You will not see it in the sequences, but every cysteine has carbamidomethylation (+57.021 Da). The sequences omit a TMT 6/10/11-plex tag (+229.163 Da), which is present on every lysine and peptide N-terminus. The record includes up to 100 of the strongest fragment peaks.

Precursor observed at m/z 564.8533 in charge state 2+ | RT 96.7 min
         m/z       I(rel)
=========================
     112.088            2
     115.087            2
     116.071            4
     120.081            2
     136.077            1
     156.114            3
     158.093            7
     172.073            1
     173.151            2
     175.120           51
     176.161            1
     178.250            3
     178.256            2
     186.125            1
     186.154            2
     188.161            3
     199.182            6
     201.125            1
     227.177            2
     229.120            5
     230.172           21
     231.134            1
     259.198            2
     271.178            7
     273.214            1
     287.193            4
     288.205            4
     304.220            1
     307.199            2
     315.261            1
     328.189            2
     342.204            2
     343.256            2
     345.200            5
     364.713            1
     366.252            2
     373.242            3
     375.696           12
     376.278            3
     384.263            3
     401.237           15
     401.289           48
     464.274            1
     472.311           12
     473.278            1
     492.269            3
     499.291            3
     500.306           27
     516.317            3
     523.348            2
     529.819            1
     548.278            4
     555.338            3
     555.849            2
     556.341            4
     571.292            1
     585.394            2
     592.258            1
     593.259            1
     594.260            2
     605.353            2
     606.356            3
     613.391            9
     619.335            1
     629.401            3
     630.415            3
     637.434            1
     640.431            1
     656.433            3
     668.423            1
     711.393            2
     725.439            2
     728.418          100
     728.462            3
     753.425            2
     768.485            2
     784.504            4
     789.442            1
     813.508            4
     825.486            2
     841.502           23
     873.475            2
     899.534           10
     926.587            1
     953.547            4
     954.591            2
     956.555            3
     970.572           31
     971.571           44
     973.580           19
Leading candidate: GNVLDLIR 0.99
Molecular formula: C47[13C]4H90N13[15N]O14
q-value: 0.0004
Protein: Oxidoreductase FAD/NAD(P)-binding domain protein (Dhaf_4015, B8FT09)
Measured neutral mass: 1127.692 Da
Order not shown by the fragments: none
Fragment matches:
175.120 y1
288.205 y2
401.289 y3
516.317 y4
629.401 y5
287.193 b1
401.237 b2
500.306 b3
613.391 b4
728.418 b5
841.502 b6
954.591 b7
158.093 y1-NH3
271.178 y2-NH3
384.263 y3-NH3
499.291 y4-NH3
825.486 y7-NH3
711.393 b5-NH3
259.198 a1
373.242 a2
472.311 a3
585.394 a4
813.508 a6
926.587 a7
555.849 prec-H2O²⁺
556.341 prec-NH3²⁺
199.182 int. LI-CO
201.125 int. LD-CO
227.177 int. LI
229.120 int. LD
328.189 int. VLD
342.204 int. LDL
112.088 Imm-R-NH3
230.172 intact tag

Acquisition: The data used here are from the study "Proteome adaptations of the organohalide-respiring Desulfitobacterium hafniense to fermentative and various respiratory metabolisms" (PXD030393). Organism of origin: Desulfitobacterium hafniense DCB-2. The sample: strain: DCB-2; material: cells; extract: OFF-Gel peptide fraction; fraction: 07. Protease for the digest: trypsin. The instrument in this experiment was Orbitrap Fusion Lumos; ions were fragmented by HCD.